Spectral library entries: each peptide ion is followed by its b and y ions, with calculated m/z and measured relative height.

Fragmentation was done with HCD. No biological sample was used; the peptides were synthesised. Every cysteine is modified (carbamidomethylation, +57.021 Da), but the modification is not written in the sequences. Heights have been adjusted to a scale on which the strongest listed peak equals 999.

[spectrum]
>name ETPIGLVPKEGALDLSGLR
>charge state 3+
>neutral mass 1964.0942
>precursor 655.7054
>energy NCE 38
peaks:
1. 175.1190 / 112 = y1
2. 231.0975 / 76 = b2
3. 288.2030 / 12 = y2
4. 345.2245 / 74 = y3
5. 432.2565 / 226 = y4
6. 545.3406 / 593 = y5
7. 579.8275 / 255 = y11(2+)
8. 611.3399 / 16 = b6
9. 628.3539 / 999 = y12(2+)
10. 660.3675 / 401 = y6
11. 677.8881 / 131 = y13(2+)
12. 762.9409 / 116 = y15(2+)
13. 773.4516 / 216 = y7
14. 819.4828 / 55 = y16(2+)
15. 844.4887 / 115 = y8
16. 868.0093 / 37 = y17(2+)
17. 901.5101 / 642 = y9
18. 1030.5527 / 692 = y10
19. 1158.6477 / 165 = y11
20. 1255.7004 / 982 = y12
21. 1354.7689 / 34 = y13

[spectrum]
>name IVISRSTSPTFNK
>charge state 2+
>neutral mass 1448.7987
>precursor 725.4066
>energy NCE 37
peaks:
1. 147.1128 / 620 = y1
2. 213.1598 / 709 = b2
3. 261.1557 / 999 = y2
4. 408.2242 / 400 = y3
5. 569.3770 / 129 = b5
6. 606.3246 / 309 = y5
7. 619.3304 / 131 = y11(2+)
8. 668.8646 / 60 = y12(2+)
9. 693.3566 / 57 = y6
10. 757.4567 / 135 = b7
11. 844.4887 / 782 = b8
12. 881.4363 / 56 = y8
13. 1042.5891 / 692 = b10
14. 1124.5695 / 180 = y10
15. 1189.6576 / 365 = b11
16. 1237.6536 / 408 = y11
17. 1303.7004 / 264 = b12

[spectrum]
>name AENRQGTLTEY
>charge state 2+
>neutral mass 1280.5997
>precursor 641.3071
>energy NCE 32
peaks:
1. 182.0812 / 365 = y1
2. 311.1237 / 194 = y2
3. 412.1714 / 138 = y3
4. 435.7250 / 416 = b8(2+)
5. 486.2489 / 385 = b9(2+)
6. 550.7702 / 999 = b10(2+)
7. 870.4428 / 589 = b8
8. 971.4905 / 412 = b9
9. 1100.5331 / 236 = b10

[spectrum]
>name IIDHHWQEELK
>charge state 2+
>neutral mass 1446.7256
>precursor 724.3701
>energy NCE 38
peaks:
1. 147.1128 / 999 = y1
2. 227.1754 / 139 = b2
3. 260.1969 / 641 = y2
4. 389.2395 / 65 = y3
5. 465.7327 / 158 = b7(2+)
6. 479.2613 / 321 = b4
7. 485.2431 / 69 = y7(2+)
8. 518.2820 / 165 = y4
9. 530.2540 / 209 = b8(2+)
10. 553.7725 / 136 = y8(2+)
11. 594.7753 / 48 = b9(2+)
12. 616.3202 / 453 = b5
13. 646.3406 / 192 = y5
14. 802.3995 / 211 = b6
15. 832.4199 / 554 = y6
16. 930.4581 / 173 = b7
17. 969.4789 / 405 = y7
18. 1059.5006 / 173 = b8
19. 1188.5432 / 163 = b9

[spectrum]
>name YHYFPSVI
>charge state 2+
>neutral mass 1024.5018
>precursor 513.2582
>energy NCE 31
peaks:
1. 132.1019 / 813 = y1
2. 231.1703 / 157 = y2
3. 301.1295 / 785 = b2
4. 354.6606 / 25 = b5(2+)
5. 415.2551 / 49 = y4
6. 464.1928 / 999 = b3
7. 611.2612 / 737 = b4
8. 795.3461 / 254 = b6
9. 894.4145 / 124 = b7

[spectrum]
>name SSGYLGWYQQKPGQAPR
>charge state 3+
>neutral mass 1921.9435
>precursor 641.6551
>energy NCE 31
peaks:
1. 175.0713 / 130 = b2
2. 175.1190 / 215 = y1
3. 232.0928 / 72 = b3
4. 272.1717 / 64 = y2
5. 343.2088 / 85 = y3
6. 395.1561 / 139 = b4
7. 505.2805 / 57 = y9(2+)
8. 508.2402 / 69 = b5
9. 528.2889 / 88 = y5
10. 586.8122 / 200 = y10(2+)
11. 625.3416 / 694 = y6
12. 679.8518 / 121 = y11(2+)
13. 708.3625 / 999 = y12(2+)
14. 753.4366 / 145 = y7
15. 764.9046 / 618 = y13(2+)
16. 846.4363 / 135 = y14(2+)
17. 874.9470 / 250 = y15(2+)
18. 1009.5538 / 92 = y9

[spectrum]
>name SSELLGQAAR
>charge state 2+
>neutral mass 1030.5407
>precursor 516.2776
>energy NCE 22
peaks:
1. 175.0713 / 77 = b2
2. 175.1190 / 34 = y1
3. 246.1561 / 41 = y2
4. 304.1139 / 240 = b3
5. 308.1823 / 19 = y6(2+)
6. 317.1932 / 73 = y3
7. 364.7243 / 19 = y7(2+)
8. 417.1980 / 304 = b4
9. 429.2456 / 62 = y8(2+)
10. 445.2518 / 79 = y4
11. 472.7616 / 12 = y9(2+)
12. 502.2732 / 999 = y5
13. 530.2820 / 199 = b5
14. 587.3035 / 17 = b6
15. 615.3573 / 498 = y6
16. 715.3621 / 15 = b7
17. 728.4413 / 214 = y7
18. 786.3992 / 16 = b8
19. 857.4839 / 88 = y8
20. 944.5160 / 4 = y9

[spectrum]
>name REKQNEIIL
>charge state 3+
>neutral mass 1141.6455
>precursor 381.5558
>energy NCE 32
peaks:
1. 132.1019 / 999 = y1
2. 245.1860 / 96 = y2
3. 286.1510 / 331 = b2
4. 328.6774 / 101 = b5(2+)
5. 393.1987 / 193 = b6(2+)
6. 449.7407 / 186 = b7(2+)
7. 487.3126 / 332 = y4
8. 542.3045 / 209 = b4
9. 656.3475 / 136 = b5
10. 785.3900 / 329 = b6
11. 898.4741 / 175 = b7

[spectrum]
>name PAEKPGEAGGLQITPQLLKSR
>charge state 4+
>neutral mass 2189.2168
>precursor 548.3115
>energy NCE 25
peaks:
1. 169.0972 / 133 = b2
2. 175.1190 / 36 = y1
3. 262.1474 / 41 = b5(2+)
4. 262.1510 / 41 = y2
5. 298.1397 / 77 = b3
6. 355.1794 / 76 = b7(2+)
7. 390.2459 / 93 = y3
8. 390.6980 / 132 = b8(2+)
9. 395.2434 / 70 = y10(3+)
10. 419.2087 / 28 = b9(2+)
11. 421.2664 / 978 = y7(2+)
12. 426.2347 / 70 = b4
13. 432.9381 / 58 = y11(3+)
14. 447.7194 / 163 = b10(2+)
15. 470.9524 / 24 = y13(3+)
16. 471.7902 / 316 = y8(2+)
17. 494.6315 / 33 = y14(3+)
18. 503.3300 / 112 = y4
19. 504.2614 / 360 = b11(2+)
20. 528.3322 / 329 = y9(2+)
21. 568.2908 / 999 = b12(2+)
22. 589.0037 / 78 = y17(3+)
23. 592.3615 / 395 = y10(2+)
24. 616.4141 / 93 = y5
25. 624.8328 / 343 = b13(2+)
26. 631.7021 / 49 = y18(3+)
27. 674.7162 / 241 = y19(3+)
28. 675.3566 / 275 = b14(2+)
29. 677.4142 / 62 = y12(2+)
30. 698.3953 / 267 = y20(3+)
31. 705.9250 / 139 = y13(2+)
32. 709.3515 / 64 = b7
33. 741.4435 / 81 = y14(2+)
34. 744.4727 / 59 = y6
35. 780.3887 / 39 = b8
36. 787.9123 / 45 = b16(2+)
37. 837.4101 / 35 = b9
38. 841.5254 / 608 = y7
39. 883.0020 / 77 = y17(2+)
40. 894.4316 / 62 = b10
41. 942.5731 / 50 = y8
42. 1007.5156 / 66 = b11

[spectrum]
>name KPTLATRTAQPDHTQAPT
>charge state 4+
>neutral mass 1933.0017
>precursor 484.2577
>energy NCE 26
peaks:
1. 120.0655 / 306 = y1
2. 217.1183 / 410 = y2
3. 226.1550 / 40 = b2
4. 475.2357 / 333 = y13(3+)
5. 506.9390 / 66 = b14(3+)
6. 534.8116 / 34 = b10(2+)
7. 549.6251 / 496 = b15(3+)
8. 573.3042 / 999 = b16(3+)
9. 640.8515 / 47 = b12(2+)
10. 709.3810 / 41 = b13(2+)
11. 759.9048 / 54 = b14(2+)

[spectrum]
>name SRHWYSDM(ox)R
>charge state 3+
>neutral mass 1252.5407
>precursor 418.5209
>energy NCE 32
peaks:
1. 175.1190 / 329 = y1
2. 191.1033 / 83 = b3(2+)
3. 244.1404 / 469 = b2
4. 284.1429 / 289 = b4(2+)
5. 322.1544 / 259 = y2
6. 365.6746 / 65 = b5(2+)
7. 381.1993 / 999 = b3
8. 409.1906 / 52 = b6(2+)
9. 437.1813 / 82 = y3
10. 437.1816 / 82 = y6(2+)
11. 466.7041 / 53 = b7(2+)
12. 524.2133 / 320 = y4
13. 567.2786 / 289 = b4
14. 687.2767 / 124 = y5
15. 730.3420 / 30 = b5

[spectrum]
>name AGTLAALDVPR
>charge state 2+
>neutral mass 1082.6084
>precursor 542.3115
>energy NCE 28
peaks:
1. 129.0659 / 33 = b2
2. 175.1190 / 54 = y1
3. 230.1135 / 293 = b3
4. 272.1717 / 199 = y2
5. 343.1976 / 111 = b4
6. 371.2401 / 213 = y3
7. 414.2347 / 165 = b5
8. 427.7584 / 63 = y8(2+)
9. 485.2718 / 91 = b6
10. 486.2671 / 346 = y4
11. 599.3511 / 516 = y5
12. 670.3882 / 967 = y6
13. 713.3828 / 39 = b8
14. 741.4254 / 999 = y7
15. 854.5094 / 147 = y8

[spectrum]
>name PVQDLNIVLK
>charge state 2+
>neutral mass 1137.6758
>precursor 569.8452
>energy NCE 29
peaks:
1. 147.1128 / 175 = y1
2. 197.1284 / 510 = b2
3. 260.1969 / 196 = y2
4. 325.1870 / 147 = b3
5. 359.2653 / 98 = y3
6. 440.2140 / 121 = b4
7. 471.7846 / 51 = y8(2+)
8. 472.3493 / 38 = y4
9. 521.3188 / 48 = y9(2+)
10. 553.2980 / 37 = b5
11. 586.3923 / 77 = y5
12. 667.3409 / 129 = b6
13. 699.4763 / 139 = y6
14. 780.4250 / 147 = b7
15. 814.5033 / 436 = y7
16. 879.4935 / 71 = b8
17. 942.5618 / 999 = y8
18. 992.5775 / 14 = b9
19. 1041.6302 / 290 = y9

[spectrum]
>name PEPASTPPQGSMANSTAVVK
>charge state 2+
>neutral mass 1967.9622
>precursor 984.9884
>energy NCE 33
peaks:
1. 147.1128 / 75 = y1
2. 227.1026 / 288 = b2
3. 246.1812 / 112 = y2
4. 324.1554 / 87 = b3
5. 345.2496 / 45 = y3
6. 395.1925 / 201 = b4
7. 416.2867 / 37 = y4
8. 482.2245 / 61 = b5
9. 517.3344 / 20 = y5
10. 583.2722 / 168 = b6
11. 604.3665 / 29 = y6
12. 645.3295 / 68 = y13(2+)
13. 680.3250 / 28 = b7
14. 693.8559 / 999 = y14(2+)
15. 718.4094 / 37 = y7
16. 744.3798 / 30 = y15(2+)
17. 789.4465 / 44 = y8
18. 871.9407 / 345 = y18(2+)
19. 905.4363 / 15 = b9
20. 920.4870 / 31 = y9
21. 1007.5190 / 44 = y10
22. 1064.5405 / 125 = y11
23. 1192.5990 / 36 = y12
24. 1289.6519 / 192 = y13
25. 1365.6104 / 7 = b14
26. 1386.7046 / 809 = y14
27. 1487.7522 / 65 = y15
28. 1574.7843 / 37 = y16
29. 1742.8741 / 9 = y18